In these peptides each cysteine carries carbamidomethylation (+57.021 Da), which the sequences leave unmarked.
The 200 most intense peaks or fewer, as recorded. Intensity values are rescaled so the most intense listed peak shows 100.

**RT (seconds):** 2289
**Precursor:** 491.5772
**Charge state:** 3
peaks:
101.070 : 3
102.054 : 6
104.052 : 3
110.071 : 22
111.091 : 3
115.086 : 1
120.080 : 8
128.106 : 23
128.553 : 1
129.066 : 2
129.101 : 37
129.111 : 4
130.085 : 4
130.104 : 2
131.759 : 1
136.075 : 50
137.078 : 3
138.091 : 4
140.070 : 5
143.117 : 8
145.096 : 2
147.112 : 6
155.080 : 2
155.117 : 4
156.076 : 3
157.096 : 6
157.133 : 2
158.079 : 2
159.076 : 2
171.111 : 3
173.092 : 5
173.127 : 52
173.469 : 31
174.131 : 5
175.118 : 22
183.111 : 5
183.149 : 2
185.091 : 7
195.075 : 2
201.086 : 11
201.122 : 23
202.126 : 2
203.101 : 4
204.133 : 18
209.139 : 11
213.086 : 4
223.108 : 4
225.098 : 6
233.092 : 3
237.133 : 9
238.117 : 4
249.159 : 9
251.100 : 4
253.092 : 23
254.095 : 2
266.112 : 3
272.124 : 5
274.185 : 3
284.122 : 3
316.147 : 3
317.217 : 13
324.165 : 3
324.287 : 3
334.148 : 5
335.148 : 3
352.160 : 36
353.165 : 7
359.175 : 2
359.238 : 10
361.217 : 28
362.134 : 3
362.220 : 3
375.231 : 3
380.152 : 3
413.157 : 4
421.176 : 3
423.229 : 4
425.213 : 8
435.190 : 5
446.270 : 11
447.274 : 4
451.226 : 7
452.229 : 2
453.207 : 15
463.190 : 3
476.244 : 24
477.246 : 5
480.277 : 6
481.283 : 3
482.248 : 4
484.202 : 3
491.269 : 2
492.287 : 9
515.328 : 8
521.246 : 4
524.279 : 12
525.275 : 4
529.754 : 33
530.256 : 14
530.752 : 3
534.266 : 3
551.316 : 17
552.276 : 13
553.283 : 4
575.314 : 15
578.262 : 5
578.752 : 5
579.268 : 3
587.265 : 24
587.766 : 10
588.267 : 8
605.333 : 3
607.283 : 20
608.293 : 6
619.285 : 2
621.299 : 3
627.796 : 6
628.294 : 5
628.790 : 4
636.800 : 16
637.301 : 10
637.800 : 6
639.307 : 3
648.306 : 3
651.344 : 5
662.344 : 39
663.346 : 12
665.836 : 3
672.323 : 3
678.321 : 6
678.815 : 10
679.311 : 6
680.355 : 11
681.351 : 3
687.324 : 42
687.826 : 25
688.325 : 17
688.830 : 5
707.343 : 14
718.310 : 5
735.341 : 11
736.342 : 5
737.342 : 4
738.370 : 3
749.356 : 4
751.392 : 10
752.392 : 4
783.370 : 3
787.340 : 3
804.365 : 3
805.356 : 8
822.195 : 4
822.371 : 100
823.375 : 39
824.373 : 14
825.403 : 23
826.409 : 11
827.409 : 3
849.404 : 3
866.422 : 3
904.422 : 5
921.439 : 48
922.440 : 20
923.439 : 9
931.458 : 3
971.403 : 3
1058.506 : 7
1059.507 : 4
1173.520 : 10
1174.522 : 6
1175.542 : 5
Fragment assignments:
ion	m/z
y7	822.371
a2	173.127
y8	921.439
y12++	687.324
y7 isotope	823.375
VDH internal	352.160
y9++	529.754
y3	361.217
y12++ isotope	687.826
y4	476.244
y10++	587.265
DH internal	253.092
b2	201.122
imm. H	110.071
y1	175.118
y5	607.283
y8 isotope	922.440
y12++ 2nd isotope	688.325
y11++	636.800
TVDH internal	453.207
y9++ isotope	530.256
y7 2nd isotope	824.373
b5	552.276
a5	524.279
y6	735.341
HV-CO internal	209.139
y11++ isotope	637.301
y10++ isotope	587.766
y10	1173.520
y12-NH3++	678.815
HV internal	237.133
y8 2nd isotope	923.439
y10++ 2nd isotope	588.267
VDH internal isotope	353.165
y9	1058.506
VDHV internal	451.226
y11-H2O++	627.796
y10 isotope	1174.522
y12-H2O++	678.321
DH-CO internal	225.098
y11++ 2nd isotope	637.800
y12-NH3++ isotope	679.311
y10-H2O++	578.262
b2-H2O	183.111
y10-NH3++	578.752
y6 isotope	736.342
y6-NH3	718.310
y4 isotope	477.246
y12++ 3rd isotope	688.830
y11-H2O++ isotope	628.294
b6	651.344
y8-NH3	904.422
a2 isotope	174.131
y9 isotope	1059.507
y6 2nd isotope	737.342
b5 isotope	553.283
imm. R	129.111
imm. Q	101.070
b7	738.370
y7-H2O	804.365
b5-H2O	534.266
y2	274.185
b8-NH3	849.404
HVS internal	324.165
TVD internal	316.147
imm. M	104.052
y3 isotope	362.220
VDHV internal isotope	452.229
DH internal isotope	254.095
b2 isotope	202.126
Shortlist:
1. VTVDHVSQMDSVR [99%]
Molecular formula: C60H101N19O22S
Calculated monoisotopic mass: 1471.7089 Da
Precursor error: +0.6 ppm
Order not shown by the fragments: none

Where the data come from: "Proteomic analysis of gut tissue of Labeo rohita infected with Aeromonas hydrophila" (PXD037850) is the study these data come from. The origin of the sample is Labeo rohita. Sample details: material: intestine tissue; treatment: vehicle (PBS injection); time: 48 hours post infection. The proteins were cleaved with trypsin. Spectra from Orbitrap Fusion, fragmentation method HCD.